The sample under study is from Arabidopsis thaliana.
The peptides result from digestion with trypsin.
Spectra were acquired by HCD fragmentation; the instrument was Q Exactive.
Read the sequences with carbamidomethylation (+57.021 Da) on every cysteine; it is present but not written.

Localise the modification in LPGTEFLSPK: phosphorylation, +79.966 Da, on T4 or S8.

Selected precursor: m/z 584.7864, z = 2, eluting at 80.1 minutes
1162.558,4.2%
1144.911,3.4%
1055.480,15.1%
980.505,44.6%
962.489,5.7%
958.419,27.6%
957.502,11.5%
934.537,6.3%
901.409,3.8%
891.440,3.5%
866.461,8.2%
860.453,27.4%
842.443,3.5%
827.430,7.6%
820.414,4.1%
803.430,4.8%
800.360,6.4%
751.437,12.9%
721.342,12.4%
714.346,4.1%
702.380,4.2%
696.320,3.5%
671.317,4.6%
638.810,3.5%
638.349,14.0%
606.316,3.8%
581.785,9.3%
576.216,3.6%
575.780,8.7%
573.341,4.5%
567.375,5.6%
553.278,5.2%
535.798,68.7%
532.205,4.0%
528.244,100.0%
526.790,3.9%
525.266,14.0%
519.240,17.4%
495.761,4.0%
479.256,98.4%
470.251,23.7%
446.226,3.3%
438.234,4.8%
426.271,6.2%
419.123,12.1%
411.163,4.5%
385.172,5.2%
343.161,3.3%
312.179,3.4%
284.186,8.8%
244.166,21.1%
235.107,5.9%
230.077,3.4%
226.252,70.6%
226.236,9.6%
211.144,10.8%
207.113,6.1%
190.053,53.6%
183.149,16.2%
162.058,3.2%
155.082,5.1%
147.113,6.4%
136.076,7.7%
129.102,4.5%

Supporting ion data: y3 at 411.163, y5 at 671.317 and y6 at 800.360. Fit: S8, not T4. The site turns out to be S8: LPGTEFLS[+79.9663]PK.

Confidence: high
Ion assignments: 129.102 [y1-18] | 147.113 [y1] | 155.082 [internal PG] | 183.149 [a2] | 211.144 [b2] | 244.166 [y2] | 385.172 [internal PGTE] | 411.163 [y3] | 426.271 [y4-98] | 479.256 [y9-98^2] | 519.240 [y9-18^2] | 528.244 [y9^2] | 535.798 [precursor-98^2] | 573.341 [y5-98] | 575.780 [precursor-18^2] | 671.317 [y5] | 702.380 [y6-98] | 800.360 [y6] | 803.430 [y7-98] | 827.430 [b8-98] | 860.453 [y8-98] | 901.409 [y7] | 957.502 [y9-98] | 1055.480 [y9]